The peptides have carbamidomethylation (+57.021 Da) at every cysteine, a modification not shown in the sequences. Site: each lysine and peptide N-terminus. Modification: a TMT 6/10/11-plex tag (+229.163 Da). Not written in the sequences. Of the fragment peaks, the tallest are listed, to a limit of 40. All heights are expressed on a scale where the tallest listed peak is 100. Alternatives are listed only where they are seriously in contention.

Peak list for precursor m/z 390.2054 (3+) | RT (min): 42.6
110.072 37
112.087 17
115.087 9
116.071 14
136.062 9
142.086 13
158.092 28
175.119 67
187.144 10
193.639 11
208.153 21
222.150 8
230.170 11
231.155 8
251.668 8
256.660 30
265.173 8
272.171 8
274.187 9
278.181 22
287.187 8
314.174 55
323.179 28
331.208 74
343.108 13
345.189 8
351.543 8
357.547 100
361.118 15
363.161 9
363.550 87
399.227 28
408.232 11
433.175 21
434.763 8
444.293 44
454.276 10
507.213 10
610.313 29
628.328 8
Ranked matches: {"RGS(+79.97)DIGVR": 0.99}
Elemental formula: C42[13C]4H83N15[15N]O17P; Mass error: -1.8 ppm; Explained intensity: 53%; Bond coverage: 6 of 7; Neutral mass: 1167.594 Da
Assignments:
110.072 37 none
112.087 17 imm R-NH3
115.087 9 none
116.071 14 none
136.062 9 none
142.086 13 none
158.092 28 y1-NH3
175.119 67 y1
187.144 10 none
193.639 11 b1^2
208.153 21 none
222.150 8 b2^2
230.170 11 tag ion
231.155 8 none
251.668 8 none
256.660 30 b3-H3PO4^2
265.173 8 none
272.171 8 none
274.187 9 y2
278.181 22 none
287.187 8 none
314.174 55 b4-H3PO4^2
323.179 28 none
331.208 74 y3
343.108 13 none
345.189 8 none
351.543 8 none
357.547 100 parent-H3PO4^3
361.118 15 none
363.161 9 b4^2
363.550 87 none
399.227 28 b6-H3PO4^2
408.232 11 none
433.175 21 none
434.763 8 none
444.293 44 y4
454.276 10 none
507.213 10 none
610.313 29 none
628.328 8 none

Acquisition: The sample was prepared from Mus musculus. Sample details: method: TMT labelled, phosphopeptide enrichment, LC-MS/MS. The proteins had been digested by trypsin. For these spectra the fragmentation method was HCD.